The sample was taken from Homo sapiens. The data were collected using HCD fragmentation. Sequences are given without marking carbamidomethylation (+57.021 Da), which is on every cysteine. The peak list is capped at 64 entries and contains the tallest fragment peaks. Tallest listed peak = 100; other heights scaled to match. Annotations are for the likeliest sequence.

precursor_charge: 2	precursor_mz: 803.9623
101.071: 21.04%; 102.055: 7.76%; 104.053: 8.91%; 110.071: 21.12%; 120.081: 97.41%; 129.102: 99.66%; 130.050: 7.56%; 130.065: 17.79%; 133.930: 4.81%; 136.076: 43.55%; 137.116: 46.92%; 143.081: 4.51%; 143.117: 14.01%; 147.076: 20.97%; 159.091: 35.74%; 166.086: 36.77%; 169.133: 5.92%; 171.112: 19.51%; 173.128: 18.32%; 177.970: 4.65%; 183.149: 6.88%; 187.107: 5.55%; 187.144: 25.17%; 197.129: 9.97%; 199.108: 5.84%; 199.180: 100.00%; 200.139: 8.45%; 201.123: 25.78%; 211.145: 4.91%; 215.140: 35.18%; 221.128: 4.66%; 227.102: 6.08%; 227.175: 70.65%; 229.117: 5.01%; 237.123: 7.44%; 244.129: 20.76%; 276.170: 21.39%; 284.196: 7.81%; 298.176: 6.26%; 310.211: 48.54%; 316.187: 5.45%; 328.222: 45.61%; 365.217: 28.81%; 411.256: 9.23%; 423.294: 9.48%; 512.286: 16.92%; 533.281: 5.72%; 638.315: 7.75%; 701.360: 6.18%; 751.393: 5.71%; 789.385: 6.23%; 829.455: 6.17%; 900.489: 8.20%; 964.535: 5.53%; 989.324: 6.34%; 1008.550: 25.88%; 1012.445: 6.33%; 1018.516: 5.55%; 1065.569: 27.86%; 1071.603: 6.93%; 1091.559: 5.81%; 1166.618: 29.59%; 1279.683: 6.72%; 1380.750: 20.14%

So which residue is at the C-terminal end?
The residue is phenylalanine (F).

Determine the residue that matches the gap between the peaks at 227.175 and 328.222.
Difference 101.047, in line with threonine (T) (residue mass 101.048).

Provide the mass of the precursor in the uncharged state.
1605.910 Da, the result of (m/z minus 1.00728) times 2.

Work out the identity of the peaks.
120.08 [immonium F]; 166.09 [y1]; 171.11 [PT-28 internal]; 187.14 [IT-28 internal]; 197.13 [IT-18 internal]; 199.11 [PT internal]; 199.18 [a2]; 200.14 [KA internal]; 215.14 [IT internal]; 227.18 [b2]; 237.12 [y2]; 276.17 [FK internal]; 298.18 [TLT-18 internal]; 310.21 [b3-18]; 316.19 [TLT internal]; 328.22 [b3]; 365.22 [y3]; 423.29 [b4-18]; 512.29 [y4]; 964.54 [b10-18]; 1008.55 [y9]; 1065.57 [y10]; 1166.62 [y11]; 1380.75 [y13]

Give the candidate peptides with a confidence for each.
{"IITLTGPTNAIFKAF": "99%"}